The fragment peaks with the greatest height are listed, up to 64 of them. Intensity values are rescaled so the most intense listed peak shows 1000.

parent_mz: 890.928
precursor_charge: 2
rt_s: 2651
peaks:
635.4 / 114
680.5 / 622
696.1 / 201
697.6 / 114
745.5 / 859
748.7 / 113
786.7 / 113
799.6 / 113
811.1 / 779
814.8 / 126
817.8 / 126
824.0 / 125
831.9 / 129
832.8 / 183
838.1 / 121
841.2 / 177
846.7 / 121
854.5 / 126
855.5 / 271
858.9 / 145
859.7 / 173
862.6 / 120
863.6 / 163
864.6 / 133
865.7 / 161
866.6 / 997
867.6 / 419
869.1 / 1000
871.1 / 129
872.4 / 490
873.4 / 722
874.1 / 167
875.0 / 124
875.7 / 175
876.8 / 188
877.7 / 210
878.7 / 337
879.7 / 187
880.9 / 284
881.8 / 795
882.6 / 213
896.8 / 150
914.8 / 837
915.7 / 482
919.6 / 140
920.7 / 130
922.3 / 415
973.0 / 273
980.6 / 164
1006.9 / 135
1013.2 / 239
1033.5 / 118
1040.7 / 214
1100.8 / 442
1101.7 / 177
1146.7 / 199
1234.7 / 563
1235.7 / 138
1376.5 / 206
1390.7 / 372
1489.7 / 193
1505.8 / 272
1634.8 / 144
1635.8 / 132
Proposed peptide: YQVGVH[Carbamidomethyl]YELTEEEK (favoured, 75%)
Peak assignments: 635.4 is y5, 696.1 is y11^2+, 745.5 is y12^2+, 748.7 is y6, 877.7 is y7, 881.8 is parent-18^2+, 1033.5 is b8, 1040.7 is y8, 1146.7 is b9, 1234.7 is y9, 1235.7 is y9 iso1, 1390.7 is y11, 1489.7 is y12, 1505.8 is b12, 1634.8 is b13, 1635.8 is b13 iso1

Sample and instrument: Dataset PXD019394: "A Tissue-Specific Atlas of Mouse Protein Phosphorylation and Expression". Sample organism: Mus musculus. Enzyme used for proteolysis: trypsin. The spectra come from LTQ Orbitrap, and fragmentation was by CID. Fragments were measured at unit resolution, so match them within 0.5 m/z.